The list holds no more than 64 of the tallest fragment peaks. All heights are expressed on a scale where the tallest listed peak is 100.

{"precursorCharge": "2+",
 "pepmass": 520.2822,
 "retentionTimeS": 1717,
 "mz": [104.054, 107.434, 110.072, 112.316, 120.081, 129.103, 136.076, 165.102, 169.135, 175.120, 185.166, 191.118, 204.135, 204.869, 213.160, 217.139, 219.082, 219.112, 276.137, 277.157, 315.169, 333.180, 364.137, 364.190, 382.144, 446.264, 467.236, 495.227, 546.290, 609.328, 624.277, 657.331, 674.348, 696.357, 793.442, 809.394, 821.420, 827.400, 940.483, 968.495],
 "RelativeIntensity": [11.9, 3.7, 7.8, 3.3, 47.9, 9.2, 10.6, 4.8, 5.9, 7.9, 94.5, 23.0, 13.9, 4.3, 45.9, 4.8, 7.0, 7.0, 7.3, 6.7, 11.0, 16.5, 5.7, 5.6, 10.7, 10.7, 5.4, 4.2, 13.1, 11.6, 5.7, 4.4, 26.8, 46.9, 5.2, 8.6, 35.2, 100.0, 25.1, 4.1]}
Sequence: VLMSYLEGK
Certainty: 99%
Calculated monoisotopic mass: 1038.5420 Da
Precursor error: +7.6 ppm
Matched intensity: 67%
Bond coverage: 7 of 8
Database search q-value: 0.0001
Annotation: [(204.135, "y2 +GK"), (333.180, "y3 +E"), (446.264, "y4 +L"), (609.328, "y5 +Y"), (696.357, "y6 +S"), (827.400, "y7 +M"), (940.483, "y8 +L"), (213.160, "b2 +VL"), (129.103, "y1-H2O"), (315.169, "y3-H2O"), (809.394, "y7-H2O"), (185.166, "a2"), (219.082, "int. MS"), (277.157, "int. YL"), (364.137, "int. MSY-H2O"), (364.190, "int. SYL"), (382.144, "int. MSY"), (495.227, "int. LMSY"), (104.054, "M immonium"), (136.076, "Y immonium")]

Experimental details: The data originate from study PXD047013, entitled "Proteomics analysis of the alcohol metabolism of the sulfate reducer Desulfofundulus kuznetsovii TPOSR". The sample was prepared from Desulfofundulus sp. TPOSR. Sample details: strain: TPOSR (DSM 110707); genome: GCF_011393055.1; material: cells; treatment: lactate (20 mM) as electron donor; time: mid-exponential phase. Digest: trypsin. Fragmentation was carried out by HCD, with Orbitrap Exploris 480 as the instrument.